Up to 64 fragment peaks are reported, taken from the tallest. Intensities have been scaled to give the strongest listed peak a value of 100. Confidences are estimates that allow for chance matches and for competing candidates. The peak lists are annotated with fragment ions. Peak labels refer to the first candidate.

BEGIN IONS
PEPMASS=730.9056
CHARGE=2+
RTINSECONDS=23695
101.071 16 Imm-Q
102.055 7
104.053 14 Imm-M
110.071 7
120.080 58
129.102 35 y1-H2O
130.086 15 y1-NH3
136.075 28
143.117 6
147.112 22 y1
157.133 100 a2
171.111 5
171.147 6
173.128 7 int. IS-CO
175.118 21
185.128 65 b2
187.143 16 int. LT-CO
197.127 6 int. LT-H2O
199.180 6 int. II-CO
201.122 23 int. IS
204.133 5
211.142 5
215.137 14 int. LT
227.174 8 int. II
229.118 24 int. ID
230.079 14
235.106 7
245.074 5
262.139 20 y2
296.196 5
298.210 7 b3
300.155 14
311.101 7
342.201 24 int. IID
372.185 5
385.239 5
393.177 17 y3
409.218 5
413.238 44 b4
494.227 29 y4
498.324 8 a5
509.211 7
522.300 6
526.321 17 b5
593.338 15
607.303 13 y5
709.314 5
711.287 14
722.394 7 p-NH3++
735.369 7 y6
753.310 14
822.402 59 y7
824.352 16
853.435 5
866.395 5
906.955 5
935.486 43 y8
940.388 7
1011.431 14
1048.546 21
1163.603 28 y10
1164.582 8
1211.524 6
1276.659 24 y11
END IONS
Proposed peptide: AIIDLISQLTMDK
Reliability: 99%
Theoretical neutral mass: 1459.7956 Da | Share of listed intensity explained: 66% | Precursor neutral mass: 1459.797 Da | Order not shown by the fragments: A1-I2

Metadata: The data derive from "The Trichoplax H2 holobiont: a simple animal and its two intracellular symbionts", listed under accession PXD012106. The analysed material came from Trichoplax sp. H2. The sample: material: whole animals. The digesting enzyme was trypsin. Fragmentation was carried out by HCD, with Q Exactive as the instrument.